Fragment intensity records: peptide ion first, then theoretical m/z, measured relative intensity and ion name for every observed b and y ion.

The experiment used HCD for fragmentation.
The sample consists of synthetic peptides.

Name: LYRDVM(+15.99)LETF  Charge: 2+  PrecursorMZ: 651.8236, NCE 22
166.086(24) <y1>,
267.134(83) <y2>,
277.155(2) <b2>,
396.177(6) <y3>,
397.697(8) <b6^2>,
433.256(3) <b3>,
454.239(12) <b7^2>,
509.261(5) <y4>,
518.760(37) <b8^2>,
548.283(2) <b4>,
569.284(72) <b9^2>,
647.351(8) <b5>,
656.296(3) <y5>,
794.387(29) <b6>,
907.471(30) <b7>,
1026.492(3) <y8>,
1036.513(100) <b8>,
1137.561(20) <b9>

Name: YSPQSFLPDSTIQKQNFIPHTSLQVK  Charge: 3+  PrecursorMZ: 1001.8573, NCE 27
147.113(6) <y1>,
251.103(9) <b2>,
374.240(3) <y3>,
455.261(9) <y8^2>,
476.214(6) <b4>,
563.246(6) <b5>,
675.404(6) <y6>,
710.314(9) <b6>,
823.398(17) <b7>,
909.515(83) <y8>,
985.047(11) <y17^2>,
1022.599(9) <y9>,
1042.560(6) <y18^2>,
1091.087(100) <y19^2>,
1147.629(31) <y20^2>,
1169.668(6) <y10>,
1215.608(3) <b21^2>,
1221.163(11) <y21^2>,
1264.679(29) <y22^2>,
1283.711(6) <y11>,
1328.708(3) <y23^2>,
1377.235(6) <y24^2>,
1411.769(6) <y12>

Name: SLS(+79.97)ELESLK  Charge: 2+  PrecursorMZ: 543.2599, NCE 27
147.113(11) <y1>,
201.123(45) <b2>,
260.197(5) <y2>,
347.229(18) <y3>,
368.122(5) <b3>,
476.271(20) <y4>,
499.744(8) <y8^2>,
589.356(23) <y5>,
610.248(2) <b5>,
718.398(15) <y6>,
885.396(100) <y7>

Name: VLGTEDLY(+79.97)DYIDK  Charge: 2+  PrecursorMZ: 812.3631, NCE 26
147.113(15) <y1>,
213.160(78) <b2>,
262.140(33) <y2>,
270.181(26) <b3>,
371.229(14) <b4>,
375.224(5) <y3>,
500.271(5) <b5>,
538.287(21) <y4>,
615.298(6) <b6>,
627.252(4) <y9^2>,
653.314(22) <y5>,
706.287(22) <y11^2>,
762.829(33) <y12^2>,
896.344(58) <y6>,
1009.428(38) <y7>,
1124.455(68) <y8>,
1253.497(32) <y9>,
1354.545(21) <y10>,
1411.567(100) <y11>

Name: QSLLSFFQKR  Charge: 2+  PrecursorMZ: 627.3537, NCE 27
175.119(17) <y1>,
216.098(26) <b2>,
303.214(8) <y2>,
329.182(37) <b3>,
363.208(1) <y5^2>,
406.724(13) <y6^2>,
431.272(10) <y3>,
442.266(10) <b4>,
463.266(13) <y7^2>,
519.808(22) <y8^2>,
529.298(2) <b5>,
563.324(17) <y9^2>,
578.341(25) <y4>,
725.409(35) <y5>,
812.441(100) <y6>,
925.525(48) <y7>,
1038.609(24) <y8>,
1125.641(8) <y9>

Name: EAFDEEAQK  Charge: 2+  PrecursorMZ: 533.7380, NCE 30
147.113(21) <y1>,
201.087(24) <b2>,
275.171(14) <y2>,
346.208(29) <y3>,
433.698(25) <y7^2>,
475.251(33) <y4>,
592.225(4) <b5>,
604.294(48) <y5>,
719.321(100) <y6>,
721.268(1) <b6>,
866.389(61) <y7>,
937.426(7) <y8>

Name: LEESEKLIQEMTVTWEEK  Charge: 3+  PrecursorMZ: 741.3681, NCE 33
147.113(48) <y1>,
243.134(73) <b2>,
276.155(28) <y2>,
372.177(19) <b3>,
405.198(19) <y3>,
591.277(49) <y4>,
692.325(100) <y5>,
716.346(23) <b6>,
791.393(55) <y6>,
817.927(16) <y13^2>,
829.430(49) <b7>,
882.448(5) <y14^2>,
892.441(72) <y7>,
925.964(16) <y15^2>,
942.514(22) <b8>,
990.485(48) <y16^2>,
1023.482(37) <y8>,
1055.006(15) <y17^2>,
1152.524(37) <y9>,
1199.615(16) <b10>,
1280.583(23) <y10>,
1393.667(19) <y11>,
1506.751(8) <y12>